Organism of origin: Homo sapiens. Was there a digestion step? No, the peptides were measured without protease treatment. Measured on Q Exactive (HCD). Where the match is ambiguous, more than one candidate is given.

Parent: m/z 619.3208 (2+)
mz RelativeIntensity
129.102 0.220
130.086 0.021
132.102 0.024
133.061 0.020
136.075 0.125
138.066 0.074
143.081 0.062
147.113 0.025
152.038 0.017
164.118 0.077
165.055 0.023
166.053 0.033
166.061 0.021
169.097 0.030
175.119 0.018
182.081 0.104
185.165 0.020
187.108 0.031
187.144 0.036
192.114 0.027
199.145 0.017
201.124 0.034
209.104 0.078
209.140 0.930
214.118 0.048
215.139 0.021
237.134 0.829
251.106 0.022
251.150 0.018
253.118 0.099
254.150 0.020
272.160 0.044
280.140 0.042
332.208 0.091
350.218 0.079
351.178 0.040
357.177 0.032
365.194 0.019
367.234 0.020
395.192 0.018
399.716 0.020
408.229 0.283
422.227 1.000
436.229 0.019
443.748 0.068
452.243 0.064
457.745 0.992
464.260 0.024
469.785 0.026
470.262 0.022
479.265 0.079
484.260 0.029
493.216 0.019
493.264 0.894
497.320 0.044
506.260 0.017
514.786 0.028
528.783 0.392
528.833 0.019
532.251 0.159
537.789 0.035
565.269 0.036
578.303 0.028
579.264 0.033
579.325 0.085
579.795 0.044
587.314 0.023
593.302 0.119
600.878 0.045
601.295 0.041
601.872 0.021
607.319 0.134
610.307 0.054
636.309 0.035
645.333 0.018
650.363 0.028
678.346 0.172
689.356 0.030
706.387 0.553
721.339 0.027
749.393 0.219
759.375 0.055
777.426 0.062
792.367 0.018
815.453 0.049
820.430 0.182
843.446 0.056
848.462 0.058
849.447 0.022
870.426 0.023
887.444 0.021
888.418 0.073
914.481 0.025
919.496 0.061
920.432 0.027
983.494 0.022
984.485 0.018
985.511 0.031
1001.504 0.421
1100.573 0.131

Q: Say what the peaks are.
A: 182.08 y1 +Y, 253.12 y2 +A, 395.19 y4 +AA, 532.25 y5 +H, 645.33 y6 +L, 759.38 y7 +N, 888.42 y8 +E, 1001.50 y9 +I, 1100.57 y10 +V, 237.13 b2 +HV, 350.22 b3 +I, 479.27 b4 +E, 593.30 b5 +N, 706.39 b6 +L, 843.45 b7 +H, 422.23 b7²⁺, 914.48 b8 +A, 457.75 b8²⁺, 493.26 b9²⁺ +A, 528.78 b10²⁺ +A, 983.49 y9-H2O, 984.49 y9-NH3, 332.21 b3-H2O, 689.36 b6-NH3, 484.26 b9-H2O²⁺, 209.14 a2, 815.45 a7, 143.08 internal AA, 209.10 internal HA, 214.12 internal AAA, 251.15 internal LH, 280.14 internal HAA, 351.18 internal HAAA, 357.18 internal IEN, 365.19 internal NLH, 436.23 internal NLHA, 470.26 internal IENL, 136.08 imm. Y

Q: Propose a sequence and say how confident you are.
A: HVIENLHAAAY [99%]

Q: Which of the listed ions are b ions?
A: b2, b3, b4, b5, b6, b7, b8, b9 and b10.